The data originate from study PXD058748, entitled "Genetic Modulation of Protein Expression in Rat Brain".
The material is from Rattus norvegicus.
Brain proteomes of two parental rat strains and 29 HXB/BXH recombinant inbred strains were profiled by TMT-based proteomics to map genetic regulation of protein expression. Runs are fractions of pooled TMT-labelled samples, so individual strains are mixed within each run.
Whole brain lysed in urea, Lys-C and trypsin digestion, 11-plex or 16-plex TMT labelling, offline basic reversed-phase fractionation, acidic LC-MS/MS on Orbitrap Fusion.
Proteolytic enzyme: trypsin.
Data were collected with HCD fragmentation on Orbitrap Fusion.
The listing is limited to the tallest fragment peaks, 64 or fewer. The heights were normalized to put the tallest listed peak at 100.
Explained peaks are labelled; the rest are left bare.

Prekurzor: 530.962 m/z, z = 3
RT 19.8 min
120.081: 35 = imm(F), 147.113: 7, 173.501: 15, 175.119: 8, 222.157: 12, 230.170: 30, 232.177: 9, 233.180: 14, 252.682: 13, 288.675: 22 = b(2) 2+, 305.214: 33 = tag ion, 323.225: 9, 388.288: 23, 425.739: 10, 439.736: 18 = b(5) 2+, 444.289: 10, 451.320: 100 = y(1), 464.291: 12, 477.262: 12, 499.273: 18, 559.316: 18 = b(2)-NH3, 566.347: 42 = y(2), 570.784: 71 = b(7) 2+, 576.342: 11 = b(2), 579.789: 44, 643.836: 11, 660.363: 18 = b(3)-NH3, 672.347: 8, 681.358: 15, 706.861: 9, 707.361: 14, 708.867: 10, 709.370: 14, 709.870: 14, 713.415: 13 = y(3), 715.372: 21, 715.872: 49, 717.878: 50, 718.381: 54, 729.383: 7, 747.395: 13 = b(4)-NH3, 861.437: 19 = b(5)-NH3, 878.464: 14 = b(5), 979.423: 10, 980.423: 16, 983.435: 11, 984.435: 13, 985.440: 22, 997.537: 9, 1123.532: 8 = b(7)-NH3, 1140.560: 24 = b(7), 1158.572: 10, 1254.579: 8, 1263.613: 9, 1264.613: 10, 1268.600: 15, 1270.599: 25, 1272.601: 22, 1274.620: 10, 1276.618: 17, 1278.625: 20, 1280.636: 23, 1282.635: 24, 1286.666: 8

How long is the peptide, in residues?
8 residues long.

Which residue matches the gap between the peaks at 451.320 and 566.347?
For a gap of 115.027, the match is aspartate (D), with residue mass 115.027.

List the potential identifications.
  [TMTpro]-RDTSNFDK[TMTpro] [almost certain]

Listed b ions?
b2, b5 and b7.

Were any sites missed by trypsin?
1, located after R1.

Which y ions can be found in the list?
y1, y2 and y3.

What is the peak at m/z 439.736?
m/z 439.736 is b(5) 2+: the first 5 residues (RDTSN), charge 2+.